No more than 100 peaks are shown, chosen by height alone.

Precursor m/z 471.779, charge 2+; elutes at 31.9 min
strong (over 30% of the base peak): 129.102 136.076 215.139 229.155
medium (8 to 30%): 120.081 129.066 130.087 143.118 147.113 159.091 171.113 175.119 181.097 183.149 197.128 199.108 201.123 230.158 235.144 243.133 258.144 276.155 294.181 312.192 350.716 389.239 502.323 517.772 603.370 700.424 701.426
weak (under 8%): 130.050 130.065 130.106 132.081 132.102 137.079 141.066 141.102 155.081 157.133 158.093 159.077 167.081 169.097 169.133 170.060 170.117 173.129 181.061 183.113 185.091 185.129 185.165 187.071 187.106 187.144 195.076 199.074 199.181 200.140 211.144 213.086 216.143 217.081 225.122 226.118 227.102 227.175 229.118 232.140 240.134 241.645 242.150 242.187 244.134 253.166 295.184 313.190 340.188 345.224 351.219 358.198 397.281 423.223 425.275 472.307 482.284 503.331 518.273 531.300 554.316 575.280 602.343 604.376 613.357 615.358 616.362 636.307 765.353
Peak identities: 129.10 = y(1)-H2O; 130.09 = y(1)-NH3; 147.11 = y(1); 215.14 = a(2); 216.14 = a(2) 13C; 225.12 = b(2)-H2O; 243.13 = b(2); 244.13 = b(2) 13C; 258.14 = y(2)-H2O; 276.16 = y(2); 312.19 = a(3); 340.19 = b(3); 350.72 = y(6)++; 351.22 = y(6)++ 13C; 389.24 = y(3); 423.22 = b(4)-H2O; 425.28 = internal IPTL; 502.32 = y(4); 503.33 = y(4) 13C; 554.32 = b(5); 603.37 = y(5); 604.38 = y(5) 13C; 700.42 = y(6); 701.43 = y(6) 13C
Best match: EIPTLLEK
Probability correct: 0.99
Elemental formula: C43H75N9O14
Calculated monoisotopic mass: 941.5433 Da
Protein match: Elongation factor 2 (AA0117_g10212, A0A177DKK1)
Protein positions: 295-302
Neutral mass: 941.543 Da
Stretches of unproven order: E1-I2

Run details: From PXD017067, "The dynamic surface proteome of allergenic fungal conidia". The proteins underwent trypsin digestion. Spectra were acquired on Q Exactive.